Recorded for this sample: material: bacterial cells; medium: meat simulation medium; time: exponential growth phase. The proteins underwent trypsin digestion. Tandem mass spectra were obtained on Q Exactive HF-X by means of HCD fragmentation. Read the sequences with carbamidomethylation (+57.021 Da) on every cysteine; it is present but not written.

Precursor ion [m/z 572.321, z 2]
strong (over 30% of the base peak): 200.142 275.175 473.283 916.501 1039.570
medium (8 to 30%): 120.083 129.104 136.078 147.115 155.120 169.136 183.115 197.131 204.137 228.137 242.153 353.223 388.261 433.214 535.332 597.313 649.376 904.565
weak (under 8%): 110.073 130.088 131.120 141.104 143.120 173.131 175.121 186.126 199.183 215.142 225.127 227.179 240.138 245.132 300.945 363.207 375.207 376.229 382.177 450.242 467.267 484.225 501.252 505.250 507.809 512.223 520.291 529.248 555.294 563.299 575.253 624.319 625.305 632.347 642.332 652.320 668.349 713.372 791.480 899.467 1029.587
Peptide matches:
1. NLD(-h2o)GLNFLAGK	0.85
2. none of these	0.15
Modifications: dehydration on D3 | Calculated mass: 1142.6084 Da | Intensity explained: 54% | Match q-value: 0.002 | Stretches of unproven order: D3-G4
Annotated peaks: y1 (147.115), y2 (204.137), y3 (275.175), y4 (388.261), y5 (535.332), y6 (649.376), y9 (916.501), y10 (1029.587), b2 (228.137), b4 (382.177), y1-H2O (129.104), y1-NH3 (130.088), y2-H2O (186.126), y6-NH3 (632.347), y9-NH3 (899.467), y9-NH3^2+ (450.242), a2 (200.142), int LAG (242.153), int LNF (375.207), imm F (120.083)